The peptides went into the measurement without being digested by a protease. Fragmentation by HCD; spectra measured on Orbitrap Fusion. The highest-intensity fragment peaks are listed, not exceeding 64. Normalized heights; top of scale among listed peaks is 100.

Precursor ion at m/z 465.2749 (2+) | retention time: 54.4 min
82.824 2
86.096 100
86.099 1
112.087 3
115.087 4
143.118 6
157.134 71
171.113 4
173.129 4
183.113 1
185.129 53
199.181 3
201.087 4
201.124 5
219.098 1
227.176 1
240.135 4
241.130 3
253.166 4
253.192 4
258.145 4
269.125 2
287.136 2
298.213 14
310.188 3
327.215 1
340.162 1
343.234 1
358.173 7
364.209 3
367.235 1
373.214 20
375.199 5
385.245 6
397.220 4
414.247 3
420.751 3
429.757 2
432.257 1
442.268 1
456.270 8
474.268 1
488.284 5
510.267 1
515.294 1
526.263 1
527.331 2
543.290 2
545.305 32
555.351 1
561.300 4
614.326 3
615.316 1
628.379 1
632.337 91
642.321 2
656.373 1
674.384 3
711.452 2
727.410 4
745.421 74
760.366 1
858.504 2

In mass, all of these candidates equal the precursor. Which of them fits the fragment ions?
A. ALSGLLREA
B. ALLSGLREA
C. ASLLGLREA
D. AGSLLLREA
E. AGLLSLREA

Answer: B

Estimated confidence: confident, 99%
Fragment annotation: 86.096 imm(L/I) | 632.337 y6 | 745.421 y7 | 157.134 a2 | 185.129 b2 | 545.305 y5 | 373.214 y7^2+ | 298.213 b3 | 456.270 prec-H2O^2+ | 358.173 y3-NH3 | 385.245 b4 | 143.118 int GL-CO | 488.284 y4 | 201.124 int LS | 375.199 y3 | 240.135 int LSG-H2O | 727.410 y7-H2O | 171.113 int GL | 258.145 int LSG | 201.087 y2-H2O | 173.129 int LS-CO | 414.247 int SGLR | 199.181 int LL-CO | 112.087 imm(R-NH3) | 614.326 y6-H2O | 364.209 y7-H2O^2+ | 420.751 b8^2+ | 711.452 b7 | 429.757 y8^2+ | 858.504 y8 | 442.268 b5 | 367.235 b4-H2O | 227.176 int LL | 219.098 y2 | 615.316 y6-NH3 | 327.215 int GLR | 183.113 int LS-H2O | 555.351 b6